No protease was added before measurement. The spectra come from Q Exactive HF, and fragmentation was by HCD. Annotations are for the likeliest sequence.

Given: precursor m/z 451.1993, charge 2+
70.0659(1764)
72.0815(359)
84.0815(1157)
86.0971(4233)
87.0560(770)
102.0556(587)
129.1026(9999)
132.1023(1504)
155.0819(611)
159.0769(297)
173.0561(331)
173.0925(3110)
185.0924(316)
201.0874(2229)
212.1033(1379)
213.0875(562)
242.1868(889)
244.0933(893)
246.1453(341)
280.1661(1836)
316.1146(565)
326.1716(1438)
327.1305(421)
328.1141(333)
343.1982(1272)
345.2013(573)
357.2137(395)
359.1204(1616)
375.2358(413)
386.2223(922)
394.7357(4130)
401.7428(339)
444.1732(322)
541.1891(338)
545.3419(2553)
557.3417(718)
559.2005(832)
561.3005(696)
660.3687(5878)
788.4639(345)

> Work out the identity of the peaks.
70.0659 [immonium P], 86.0971 [immonium L/I], 87.0560 [immonium N], 102.0556 [immonium E], 132.1023 [y(1)], 173.0925 [a(2)], 201.0874 [b(2)], 244.0933 [internal DGA], 246.1453 [y(2)], 316.1146 [b(3)], 326.1716 [y(3)-17], 327.1305 [internal DPN], 343.1982 [y(3)], 359.1204 [internal DGAD], 444.1732 [b(5)], 541.1891 [b(6)-18], 559.2005 [b(6)]

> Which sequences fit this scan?
AEDGADPNL
How sure: 99%

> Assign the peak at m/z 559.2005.
That's b(6) at m/z 559.2005, in other words the first 6 residues (AEDGAD), charge 1+.